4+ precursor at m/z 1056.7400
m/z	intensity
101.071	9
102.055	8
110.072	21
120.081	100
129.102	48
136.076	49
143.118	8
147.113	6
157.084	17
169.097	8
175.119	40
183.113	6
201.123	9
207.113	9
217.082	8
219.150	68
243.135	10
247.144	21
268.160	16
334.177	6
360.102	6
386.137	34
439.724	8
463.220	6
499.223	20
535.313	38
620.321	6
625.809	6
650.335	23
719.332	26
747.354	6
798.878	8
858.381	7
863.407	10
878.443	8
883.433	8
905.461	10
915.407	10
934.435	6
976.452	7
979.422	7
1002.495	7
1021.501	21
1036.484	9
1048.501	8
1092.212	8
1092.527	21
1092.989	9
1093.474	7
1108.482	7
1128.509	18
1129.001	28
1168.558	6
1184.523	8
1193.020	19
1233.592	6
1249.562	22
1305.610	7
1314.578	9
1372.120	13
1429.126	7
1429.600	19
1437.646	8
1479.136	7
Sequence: VFSEKKADYQAVDDEIEANLEEFDISEDDIDDGFRR via the M+1 peak
Conf.: 90%
PTMs: none | Calculated mass: 4221.9138 Da | Explained intensity: 65% | Bond coverage: 17 of 35 | Protein match: Calpain-2 catalytic subunit (CAPN2, P17655) | Organism: Homo sapiens | Order not fixed by the main ion series: V1-F2, K5-D8, Y9-V12, N19-L20, E21-D24, I25-E27, I30-D31, G33-R35
Annotated peaks: 101.07 (imm(Q)), 102.06 (imm(E)), 120.08 (imm(F)), 136.08 (imm(Y)), 175.12 (y1), 183.11 (internal IS-H2O), 201.12 (internal IS), 217.08 (internal SE), 219.15 (a2), 243.14 (internal EI), 247.14 (b2), 268.16 (y4^2), 334.18 (b3), 360.10 (internal DDE), 439.72 (y7^2), 463.22 (b4), 535.31 (y4), 625.81 (b11-NH3^2), 650.34 (y5), 719.33 (y12^2), 747.35 (y6-H2O), 798.88 (b14^2), 863.41 (b15^2), 878.44 (y7), 905.46 (b8), 976.45 (y8-NH3), 979.42 (y16^2), 1092.99 (y18^2), 1108.48 (y9), 1128.51 (y19^2), 1129.00 (y19^2 iso1), 1184.52 (y20-NH3^2), 1193.02 (y20^2), 1249.56 (y21^2), 1429.13 (y24^2), 1437.65 (y12)

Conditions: Species sampled: Homo sapiens. Experimental condition: material: peripheral blood mononuclear cells; treatment: inflammatory stimulation; extract: cytoplasmic protein fraction; method: Q Exactive, shotgun LC-MS/MS. Digestion: trypsin. MS/MS fragmentation: HCD.